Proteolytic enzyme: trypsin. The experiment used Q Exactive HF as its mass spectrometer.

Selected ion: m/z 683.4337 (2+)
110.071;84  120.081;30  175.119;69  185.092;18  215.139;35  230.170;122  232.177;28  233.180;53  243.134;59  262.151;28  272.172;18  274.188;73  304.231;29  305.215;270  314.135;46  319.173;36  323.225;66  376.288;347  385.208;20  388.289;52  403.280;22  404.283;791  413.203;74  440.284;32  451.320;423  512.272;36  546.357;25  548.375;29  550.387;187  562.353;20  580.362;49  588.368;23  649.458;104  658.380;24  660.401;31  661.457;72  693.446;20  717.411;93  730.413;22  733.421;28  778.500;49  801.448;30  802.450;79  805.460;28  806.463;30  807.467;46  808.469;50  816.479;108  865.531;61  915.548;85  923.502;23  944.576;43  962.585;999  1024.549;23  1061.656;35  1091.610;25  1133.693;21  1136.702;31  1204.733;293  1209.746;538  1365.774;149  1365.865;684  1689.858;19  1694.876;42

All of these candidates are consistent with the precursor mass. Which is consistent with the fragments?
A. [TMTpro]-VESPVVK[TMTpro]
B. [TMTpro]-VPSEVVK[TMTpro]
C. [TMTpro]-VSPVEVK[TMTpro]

Candidate B, [TMTpro]-VPSEVVK[TMTpro]. Matched b and y fragment ions: 8 for A, 11 for B and 8 for C.

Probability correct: 0.99
Matched peaks: y6 at 962.585, b1 at 404.283, p at 1365.865, y1 at 451.320, a1 at 376.288, cleaved tag at 305.215, y2 at 550.387, b5 at 816.479, y3 at 649.458, b4 at 717.411, b6 at 915.548, internal PSEV at 413.203, y5 at 865.531, y4 at 778.500, internal PSE at 314.135, y6-H2O at 944.576, internal PSEVV at 512.272, b3 at 588.368, internal PS at 185.092